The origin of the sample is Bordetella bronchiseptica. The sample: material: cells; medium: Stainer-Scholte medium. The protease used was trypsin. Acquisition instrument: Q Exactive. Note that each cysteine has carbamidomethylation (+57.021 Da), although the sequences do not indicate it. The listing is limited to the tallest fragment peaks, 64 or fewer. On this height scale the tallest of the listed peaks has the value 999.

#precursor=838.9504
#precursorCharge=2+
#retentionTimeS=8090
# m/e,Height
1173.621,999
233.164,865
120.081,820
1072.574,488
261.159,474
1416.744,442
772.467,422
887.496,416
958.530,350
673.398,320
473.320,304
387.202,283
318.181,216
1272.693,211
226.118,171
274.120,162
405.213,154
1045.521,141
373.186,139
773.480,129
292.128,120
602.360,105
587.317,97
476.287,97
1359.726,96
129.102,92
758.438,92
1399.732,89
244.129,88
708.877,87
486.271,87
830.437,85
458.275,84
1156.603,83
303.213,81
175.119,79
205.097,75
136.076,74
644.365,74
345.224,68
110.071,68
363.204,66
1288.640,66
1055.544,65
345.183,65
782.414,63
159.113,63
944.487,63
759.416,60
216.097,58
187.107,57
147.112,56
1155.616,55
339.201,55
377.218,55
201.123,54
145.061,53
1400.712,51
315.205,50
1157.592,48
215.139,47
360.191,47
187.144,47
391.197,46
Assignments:
y11	1173.621
a2	233.164
F immonium	120.081
y10	1072.574
b2	261.159
y14	1416.744
y7	772.467
y8	887.496
y9	958.530
y6	673.398
y4	473.320
b4-H2O	387.202
b3	318.181
y12	1272.693
internal GSV-H2O	226.118
internal FGS-H2O	274.120
b4	405.213
internal FGS	292.128
y5	602.360
y11²⁺	587.317
y13	1359.726
y1-H2O	129.102
y14-NH3	1399.732
internal GSV	244.129
y14²⁺	708.877
b5-H2O	486.271
precursor-NH3²⁺	830.437
y11-NH3	1156.603
y2	303.213
internal FG	205.097
y10-NH3	1055.544
y15²⁺	782.414
internal SV-CO	159.113
internal TN	216.097
internal SV	187.107
y1	147.112
y11-H2O	1155.616
a4	377.218
internal VT	201.123
internal GS	145.061
internal FGSV	391.197
Candidates, best first:
1. LFGSVTNADVAEGLRK [almost certain, 99%]
Mods: none; Molecular formula: C73H121N21O24; Matched intensity: 84%; Cleavages seen: 14 of 15; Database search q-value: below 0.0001; Protein: Large ribosomal subunit protein bL9 (rplI, Q7WL32); Protein's organism: Bordetella bronchiseptica